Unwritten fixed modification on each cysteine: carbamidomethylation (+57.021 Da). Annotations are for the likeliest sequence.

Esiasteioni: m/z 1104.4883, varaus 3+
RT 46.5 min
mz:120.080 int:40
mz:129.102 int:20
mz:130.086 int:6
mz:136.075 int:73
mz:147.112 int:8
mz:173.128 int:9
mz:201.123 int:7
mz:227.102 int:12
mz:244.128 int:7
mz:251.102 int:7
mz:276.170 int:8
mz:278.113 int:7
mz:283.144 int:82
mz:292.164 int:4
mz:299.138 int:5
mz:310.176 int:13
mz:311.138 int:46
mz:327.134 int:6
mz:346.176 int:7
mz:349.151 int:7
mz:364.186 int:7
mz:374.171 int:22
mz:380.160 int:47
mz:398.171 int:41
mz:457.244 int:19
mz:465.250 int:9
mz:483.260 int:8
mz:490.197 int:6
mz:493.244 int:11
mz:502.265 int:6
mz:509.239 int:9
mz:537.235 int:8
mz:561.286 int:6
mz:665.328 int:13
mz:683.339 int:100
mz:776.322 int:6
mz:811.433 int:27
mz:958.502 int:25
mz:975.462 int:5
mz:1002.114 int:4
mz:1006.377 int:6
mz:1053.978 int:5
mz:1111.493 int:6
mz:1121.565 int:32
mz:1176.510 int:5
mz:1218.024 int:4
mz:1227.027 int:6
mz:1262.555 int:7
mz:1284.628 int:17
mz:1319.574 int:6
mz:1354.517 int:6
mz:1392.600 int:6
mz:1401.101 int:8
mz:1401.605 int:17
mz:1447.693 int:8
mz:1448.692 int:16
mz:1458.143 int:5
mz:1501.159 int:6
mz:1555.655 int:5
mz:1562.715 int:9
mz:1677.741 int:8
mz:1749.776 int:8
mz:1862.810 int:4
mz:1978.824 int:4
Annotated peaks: y1 +K = 147.112, y2 +Y = 310.176, y3 +F = 457.244, y5 +PE = 683.339, y6 +K = 811.433, y7 +F = 958.502, y8 +Y = 1121.565, y8 2+ = 561.286, y9 +Y = 1284.628, y10 +Y = 1447.693, y11 +D = 1562.715, y12 +D = 1677.741, y14 +NA = 1862.810, y18 2+ = 1176.510, y19 2+ +T = 1227.027, y20 2+ +A = 1262.555, y21 2+ +N = 1319.574, y22 2+ +Y = 1401.101, y24 2+ +SI = 1501.159, b2 +FY = 311.138, b3 +S = 398.171, y1-H2O = 129.102, y1-NH3 = 130.086, y2-H2O = 292.164, y5-H2O = 665.328, y19-H2O 2+ = 1218.024, y22-NH3 2+ = 1392.600, b3-H2O = 380.160, b4-H2O = 493.244, a2 = 283.144, SI-CO internal = 173.128, SI internal = 201.123, PE internal = 227.102, DK internal = 244.128, YS internal = 251.102, FK internal = 276.170, YN internal = 278.113, YY-CO internal = 299.138, YY internal = 327.134, YSI-H2O internal = 346.176, YNA internal = 349.151, YSI internal = 364.186, PEF internal = 374.171, YYY internal = 490.197, FKPE internal = 502.265, PEFY internal = 537.235, imm F = 120.080, imm Y = 136.075, y22 2+ isotope = 1401.605
ID: FYSIYNATMDKDNADDYYYFKPEFYK
Est. probability: 99%
Mods: none
Monoisotopic mass: 3310.4481 Da
Precursor error: -1.5 ppm
Explained intensity: 90%
Cleavages seen: 19 of 25
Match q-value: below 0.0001
Species: Prevotella intermedia
Measured neutral mass: 3310.443 Da

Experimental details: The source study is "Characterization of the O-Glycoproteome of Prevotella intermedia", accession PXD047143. Biological source: Prevotella intermedia ATCC 25611 = DSM 20706. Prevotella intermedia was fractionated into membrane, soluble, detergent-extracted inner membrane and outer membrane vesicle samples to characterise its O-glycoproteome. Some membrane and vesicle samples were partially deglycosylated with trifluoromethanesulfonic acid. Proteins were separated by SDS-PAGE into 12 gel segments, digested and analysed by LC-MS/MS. Sample details: strain: ATCC 25611. Digestion was done with trypsin. Acquisition was done on Orbitrap Fusion Lumos.